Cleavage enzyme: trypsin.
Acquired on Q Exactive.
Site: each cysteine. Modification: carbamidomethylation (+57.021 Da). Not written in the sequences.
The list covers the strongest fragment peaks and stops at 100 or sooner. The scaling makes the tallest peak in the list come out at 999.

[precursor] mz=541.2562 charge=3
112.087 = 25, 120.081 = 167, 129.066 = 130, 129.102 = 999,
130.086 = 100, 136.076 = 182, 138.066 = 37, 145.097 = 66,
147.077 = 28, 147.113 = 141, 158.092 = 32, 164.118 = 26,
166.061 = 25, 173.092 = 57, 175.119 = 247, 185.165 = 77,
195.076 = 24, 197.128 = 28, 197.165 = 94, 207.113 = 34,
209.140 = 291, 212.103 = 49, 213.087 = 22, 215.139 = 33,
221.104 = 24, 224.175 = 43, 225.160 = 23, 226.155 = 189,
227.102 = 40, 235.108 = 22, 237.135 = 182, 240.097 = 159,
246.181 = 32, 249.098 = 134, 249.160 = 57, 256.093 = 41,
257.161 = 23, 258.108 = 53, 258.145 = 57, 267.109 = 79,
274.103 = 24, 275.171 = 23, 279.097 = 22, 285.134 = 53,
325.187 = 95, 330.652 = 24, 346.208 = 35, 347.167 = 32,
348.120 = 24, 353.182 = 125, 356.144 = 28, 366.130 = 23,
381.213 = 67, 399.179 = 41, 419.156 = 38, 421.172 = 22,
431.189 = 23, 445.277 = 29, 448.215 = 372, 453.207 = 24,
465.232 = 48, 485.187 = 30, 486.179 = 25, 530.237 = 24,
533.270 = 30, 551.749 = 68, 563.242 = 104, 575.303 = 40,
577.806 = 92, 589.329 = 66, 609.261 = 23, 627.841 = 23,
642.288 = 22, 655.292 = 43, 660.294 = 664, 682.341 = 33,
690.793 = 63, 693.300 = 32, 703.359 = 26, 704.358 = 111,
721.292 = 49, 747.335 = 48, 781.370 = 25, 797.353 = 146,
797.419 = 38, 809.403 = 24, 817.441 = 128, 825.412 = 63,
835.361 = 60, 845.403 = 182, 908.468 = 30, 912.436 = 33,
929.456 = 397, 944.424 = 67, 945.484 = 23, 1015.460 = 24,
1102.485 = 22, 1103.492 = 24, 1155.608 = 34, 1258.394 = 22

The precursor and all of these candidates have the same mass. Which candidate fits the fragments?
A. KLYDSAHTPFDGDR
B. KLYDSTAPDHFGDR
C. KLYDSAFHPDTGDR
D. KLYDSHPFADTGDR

Answer: C
Matched b and y ions: 9 for A, 8 for B, 16 for C and 10 for D.

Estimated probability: 99%
Matched peaks: 175.12 -> y1, 347.17 -> y3, 448.22 -> y4, 563.24 -> y5, 660.29 -> y6, 330.65 -> y6 2+, 797.35 -> y7, 399.18 -> y7 2+, 944.42 -> y8, 1015.46 -> y9, 1102.49 -> y10, 551.75 -> y10 2+, 609.26 -> y11 2+, 690.79 -> y12 2+, 747.34 -> y13 2+, 825.41 -> b7, 158.09 -> y1-NH3, 431.19 -> y4-NH3, 642.29 -> y6-H2O, 224.18 -> b2-H2O, 225.16 -> b2-NH3, 797.42 -> a7, 256.09 -> DSA-H2O internal, 274.10 -> DSA internal, 348.12 -> YDS-H2O internal, 366.13 -> YDS internal, 421.17 -> DSAF internal, 112.09 -> immonium R-NH3, 120.08 -> immonium F, 136.08 -> immonium Y, 1103.49 -> y10 isotope